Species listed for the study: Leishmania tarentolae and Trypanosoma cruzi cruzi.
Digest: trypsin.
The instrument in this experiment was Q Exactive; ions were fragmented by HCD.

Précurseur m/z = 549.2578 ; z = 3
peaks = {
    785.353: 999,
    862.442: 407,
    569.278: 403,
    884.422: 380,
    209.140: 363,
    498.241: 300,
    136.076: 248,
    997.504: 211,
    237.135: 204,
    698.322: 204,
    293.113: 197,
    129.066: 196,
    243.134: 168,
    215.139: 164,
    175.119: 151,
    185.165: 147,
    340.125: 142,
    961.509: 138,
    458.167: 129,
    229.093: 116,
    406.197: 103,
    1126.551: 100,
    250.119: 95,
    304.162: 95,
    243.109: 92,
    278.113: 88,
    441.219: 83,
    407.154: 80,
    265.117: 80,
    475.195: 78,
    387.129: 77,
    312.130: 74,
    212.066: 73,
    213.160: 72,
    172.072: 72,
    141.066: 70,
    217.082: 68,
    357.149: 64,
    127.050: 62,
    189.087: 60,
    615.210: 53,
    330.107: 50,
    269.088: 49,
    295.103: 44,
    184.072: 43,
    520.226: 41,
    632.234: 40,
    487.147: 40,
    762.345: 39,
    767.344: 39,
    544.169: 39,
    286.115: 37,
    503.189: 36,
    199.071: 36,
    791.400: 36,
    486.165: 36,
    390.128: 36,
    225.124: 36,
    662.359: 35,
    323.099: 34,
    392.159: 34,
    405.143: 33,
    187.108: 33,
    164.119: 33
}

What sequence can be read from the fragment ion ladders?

The precursor sits at m/z 549.2578 with charge 3+, so the neutral mass is 1644.752 Da.

From the C-terminus, the y series, with water plus one proton (19.018) as its origin:
y1 175.119: +156.101 = R
y2 304.162: +129.043 = E
y3 441.219: +137.057 = H
y4 498.241: +57.022 = G
y5 569.278: +71.037 = A
y6 698.322: +129.044 = E
y7 785.353: +87.031 = S
y8 884.422: +99.069 = V
y9 997.504: +113.082 = L/I
y10 1126.551: +129.047 = E
How far from the last y ion to MH+? 519.21 = residues not identified by this step

b-ion ladder, read starting at the N-terminus, from a single proton (1.007):
b? 129.066: +128.059 = a gap that fits Q, or A + G (order open)
b? 243.109: +114.043 = N
b? 357.149: +114.040 = N
b? 762.345: +405.196 = residues not identified by this step

b 357.149 plus y 1126.551 differs from the neutral mass plus two protons by 163.07 = Y

So far the sequence reads {128.059}NNYELVSEAGHER, with masses in place of the unread parts. L = Leu or Ile.

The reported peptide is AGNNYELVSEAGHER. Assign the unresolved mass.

AG accounts for the 128.059 gap (calc. 128.059).
The whole peptide comes to 1644.749 Da, against 1644.752 measured.

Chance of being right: 99%
Fragment ions:
129.066	b(2)
136.076	immonium Y
172.072	internal GN
175.119	y(1)
185.165	internal LV-CO
187.108	internal VS
189.087	internal SE-CO
199.071	internal SE-H2O
213.160	internal LV
215.139	internal EL-CO
217.082	internal SE
225.124	internal EL-H2O
229.093	internal NN
243.109	b(3)
243.134	internal EL
250.119	internal NY-CO
265.117	internal YE-CO
278.113	internal NY
286.115	internal GNN
293.113	internal YE
304.162	y(2)
340.125	b(4)-NH3
357.149	b(4)
392.159	internal NNY
406.197	internal YEL
407.154	internal NYE
441.219	y(3)
498.241	y(4)
503.189	b(5)-NH3
569.278	y(5)
632.234	b(6)-NH3
698.322	y(6)
762.345	b(7)
767.344	y(7)-H2O
785.353	y(7)
884.422	y(8)
997.504	y(9)
1126.551	y(10)
Probably co-isolated: HVAESLWTR/2 at m/z 549.79, with b(2) 237.135, y(5) 662.359, y(6) 791.400, y(7) 862.442, y(8) 961.509